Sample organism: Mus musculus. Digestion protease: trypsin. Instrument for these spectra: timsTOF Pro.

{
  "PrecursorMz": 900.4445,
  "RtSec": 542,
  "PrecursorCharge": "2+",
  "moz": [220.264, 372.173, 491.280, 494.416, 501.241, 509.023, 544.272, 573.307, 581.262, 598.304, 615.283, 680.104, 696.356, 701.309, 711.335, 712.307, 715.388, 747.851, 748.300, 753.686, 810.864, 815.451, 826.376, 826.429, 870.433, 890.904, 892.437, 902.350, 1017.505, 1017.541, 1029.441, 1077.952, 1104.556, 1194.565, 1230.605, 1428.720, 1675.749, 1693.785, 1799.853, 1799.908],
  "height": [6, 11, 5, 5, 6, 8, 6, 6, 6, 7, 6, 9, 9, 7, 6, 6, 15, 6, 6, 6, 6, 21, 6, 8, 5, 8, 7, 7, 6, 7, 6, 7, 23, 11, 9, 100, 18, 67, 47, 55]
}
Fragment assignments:
mz,ion
491.280,y5
815.451,y8 +PQV
1017.505,y10 +DS
1104.556,y11 +S
1428.720,y14 +PQV
372.173,b3 +ELE
696.356,b6 +PQV
544.272,y11-NH3^2
Putative peptide: ELEPQVSDSPQVSSLGK (prob. 0.90)
Mods: none | Elemental formula: C76H126N20O30 | Precursor error: -11.3 ppm | Matched intensity: 32% | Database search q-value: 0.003 | Source protein: Testis-expressed protein 12 (Tex12, Q9CR81) | Residues: 19-35 | Organism: Mus musculus | Observed mass: 1798.874 Da | Order not fixed by the main ion series: E1-E3, P4-V6, D8-S9, P10-V12, S13-K17